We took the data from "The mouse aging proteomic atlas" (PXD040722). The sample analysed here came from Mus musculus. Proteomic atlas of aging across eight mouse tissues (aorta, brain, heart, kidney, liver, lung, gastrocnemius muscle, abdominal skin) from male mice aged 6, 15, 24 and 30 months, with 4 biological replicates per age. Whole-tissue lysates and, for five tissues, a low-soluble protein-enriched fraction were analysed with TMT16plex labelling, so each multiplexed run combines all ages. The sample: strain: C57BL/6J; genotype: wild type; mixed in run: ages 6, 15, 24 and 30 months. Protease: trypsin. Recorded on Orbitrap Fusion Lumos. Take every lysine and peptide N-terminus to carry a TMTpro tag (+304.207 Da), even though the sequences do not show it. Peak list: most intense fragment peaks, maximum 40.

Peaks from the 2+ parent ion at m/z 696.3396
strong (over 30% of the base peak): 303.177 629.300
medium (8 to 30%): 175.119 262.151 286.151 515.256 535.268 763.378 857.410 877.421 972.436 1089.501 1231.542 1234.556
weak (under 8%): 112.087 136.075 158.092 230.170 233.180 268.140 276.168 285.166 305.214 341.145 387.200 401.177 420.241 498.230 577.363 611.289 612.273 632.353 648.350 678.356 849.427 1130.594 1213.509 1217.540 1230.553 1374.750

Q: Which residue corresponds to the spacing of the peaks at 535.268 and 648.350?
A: The gap equals 113.082 and corresponds to leucine or isoleucine (L/I), which has a residue mass of 113.084.

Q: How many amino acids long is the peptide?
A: Peptide length = 9 residues.

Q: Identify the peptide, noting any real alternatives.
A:
1. DDIDNPDQR (confidence 0.99)

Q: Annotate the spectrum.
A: {"y(2)": 303.177, "y(5)": 629.300, "b(4)": 763.378, "b(2)": 535.268, "y(7)": 857.410, "y(1)": 175.119, "y(8)": 972.436, "b(5)": 877.421, "b(7)": 1089.501, "y(2)-NH3": 286.151, "y(4)": 515.256, "y(5)-NH3": 612.273, "y(4)-NH3": 498.230, "b(1)": 420.241, "y(2)-H2O": 285.166, "b(3)": 648.350, "whole tag": 305.214, "int. PDQ": 341.145, "y(1)-NH3": 158.092, "y(3)-NH3": 401.177, "imm R-NH3": 112.087, "y(5)-H2O": 611.289, "a(5)": 849.427}

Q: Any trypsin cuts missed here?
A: None.